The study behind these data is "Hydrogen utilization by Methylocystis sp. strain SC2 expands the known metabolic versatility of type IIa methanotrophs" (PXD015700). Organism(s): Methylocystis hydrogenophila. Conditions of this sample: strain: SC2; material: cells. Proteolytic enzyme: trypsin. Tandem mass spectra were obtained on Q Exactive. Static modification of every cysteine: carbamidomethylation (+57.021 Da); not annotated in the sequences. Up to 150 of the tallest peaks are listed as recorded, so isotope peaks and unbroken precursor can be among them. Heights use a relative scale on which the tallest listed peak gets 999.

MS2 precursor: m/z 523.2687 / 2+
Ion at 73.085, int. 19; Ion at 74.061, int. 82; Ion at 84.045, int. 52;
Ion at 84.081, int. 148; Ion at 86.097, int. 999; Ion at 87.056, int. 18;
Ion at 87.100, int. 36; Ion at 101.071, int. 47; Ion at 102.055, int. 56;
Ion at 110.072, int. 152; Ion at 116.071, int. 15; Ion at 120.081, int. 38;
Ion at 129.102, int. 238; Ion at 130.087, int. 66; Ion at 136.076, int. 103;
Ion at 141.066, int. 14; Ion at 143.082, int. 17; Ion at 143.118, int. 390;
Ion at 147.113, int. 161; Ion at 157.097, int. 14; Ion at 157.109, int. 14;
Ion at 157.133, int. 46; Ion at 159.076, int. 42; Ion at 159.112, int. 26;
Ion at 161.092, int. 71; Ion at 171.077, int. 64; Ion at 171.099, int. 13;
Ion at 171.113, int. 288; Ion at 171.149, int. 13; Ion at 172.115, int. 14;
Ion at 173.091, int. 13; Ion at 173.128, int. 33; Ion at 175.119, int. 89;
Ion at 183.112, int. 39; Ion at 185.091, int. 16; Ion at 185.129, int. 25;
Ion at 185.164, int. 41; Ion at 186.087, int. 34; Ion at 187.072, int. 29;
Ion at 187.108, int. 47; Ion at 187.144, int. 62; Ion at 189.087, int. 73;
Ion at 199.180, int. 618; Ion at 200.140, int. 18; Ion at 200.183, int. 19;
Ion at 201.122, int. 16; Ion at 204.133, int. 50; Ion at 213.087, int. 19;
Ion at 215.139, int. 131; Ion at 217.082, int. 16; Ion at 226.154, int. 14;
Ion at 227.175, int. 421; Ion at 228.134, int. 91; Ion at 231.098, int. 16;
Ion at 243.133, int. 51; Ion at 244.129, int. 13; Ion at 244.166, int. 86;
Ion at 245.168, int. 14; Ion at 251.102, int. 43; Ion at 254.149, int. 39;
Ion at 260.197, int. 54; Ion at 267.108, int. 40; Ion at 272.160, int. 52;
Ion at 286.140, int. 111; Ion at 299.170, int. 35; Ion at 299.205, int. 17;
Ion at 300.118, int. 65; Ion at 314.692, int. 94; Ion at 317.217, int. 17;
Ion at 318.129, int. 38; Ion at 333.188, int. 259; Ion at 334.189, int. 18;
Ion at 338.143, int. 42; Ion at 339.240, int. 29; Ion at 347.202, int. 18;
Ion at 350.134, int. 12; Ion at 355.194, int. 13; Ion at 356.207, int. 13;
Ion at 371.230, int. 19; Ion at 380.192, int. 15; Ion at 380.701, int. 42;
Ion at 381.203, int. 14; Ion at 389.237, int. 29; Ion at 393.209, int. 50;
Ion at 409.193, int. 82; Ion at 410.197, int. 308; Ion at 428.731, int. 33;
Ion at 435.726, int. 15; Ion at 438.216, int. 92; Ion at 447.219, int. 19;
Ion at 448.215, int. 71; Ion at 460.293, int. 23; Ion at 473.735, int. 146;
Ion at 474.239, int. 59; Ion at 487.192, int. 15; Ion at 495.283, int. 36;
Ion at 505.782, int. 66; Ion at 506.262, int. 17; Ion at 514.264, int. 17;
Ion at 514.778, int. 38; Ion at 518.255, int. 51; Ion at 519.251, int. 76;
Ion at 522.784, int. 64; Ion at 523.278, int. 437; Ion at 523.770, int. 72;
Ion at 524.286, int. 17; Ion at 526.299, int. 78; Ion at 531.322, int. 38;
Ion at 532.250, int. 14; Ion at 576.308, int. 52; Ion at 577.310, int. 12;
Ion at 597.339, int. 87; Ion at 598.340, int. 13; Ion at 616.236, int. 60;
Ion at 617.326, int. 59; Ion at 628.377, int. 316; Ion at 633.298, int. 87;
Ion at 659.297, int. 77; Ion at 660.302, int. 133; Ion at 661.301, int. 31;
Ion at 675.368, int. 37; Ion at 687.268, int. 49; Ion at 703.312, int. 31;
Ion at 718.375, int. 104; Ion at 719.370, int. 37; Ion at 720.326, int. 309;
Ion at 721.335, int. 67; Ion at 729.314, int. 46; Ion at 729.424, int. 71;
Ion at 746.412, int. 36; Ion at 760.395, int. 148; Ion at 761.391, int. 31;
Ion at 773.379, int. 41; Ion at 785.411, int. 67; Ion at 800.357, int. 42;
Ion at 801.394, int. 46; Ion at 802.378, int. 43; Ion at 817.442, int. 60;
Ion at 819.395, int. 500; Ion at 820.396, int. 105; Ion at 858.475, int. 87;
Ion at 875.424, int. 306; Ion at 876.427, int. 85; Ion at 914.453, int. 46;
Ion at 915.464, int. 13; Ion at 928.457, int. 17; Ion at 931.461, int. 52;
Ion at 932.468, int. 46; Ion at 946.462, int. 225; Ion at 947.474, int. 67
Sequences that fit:
1. VADYAHELK (99%)
Precursor mass error: -1.1 ppm; Intensity explained: 36%; Bond coverage: 8 of 8; Protein: Iron-sulfur cluster assembly scaffold protein (EHO51_04890, A0A3G8M2C9); Observed mass: 1044.523 Da; Order taken from the database: none
Interpreted peaks:
Imm-E-H2O 84.045
Imm-K-NH3 84.081
Imm-L/I 86.097
Imm-L/I iso1 87.100
Imm-E 102.055
Imm-H 110.072
y1-H2O+ 129.102
y1-NH3+ 130.087
Imm-Y 136.076
a2+ 143.118
y1+ 147.113
b2+ 171.113
b2+ iso1 172.115
y2+ 260.197
b3+ 286.140
y5++ 299.170
internal AHE 338.143
internal ADY 350.134
y3-H2O+ 371.230
internal HEL 380.192
y6++ 380.701
y6++ iso1 381.203
y3+ 389.237
y7++ 438.216
y8++ 473.735
y8++ iso1 474.239
internal DYAH 487.192
precursor-H2O++ 514.264
y4+ 526.299
y5+ 597.339
y5+ iso1 598.340
y6+ 760.395
y7+ 875.424
y7+ iso1 876.427
y8-H2O+ 928.457
y8+ 946.462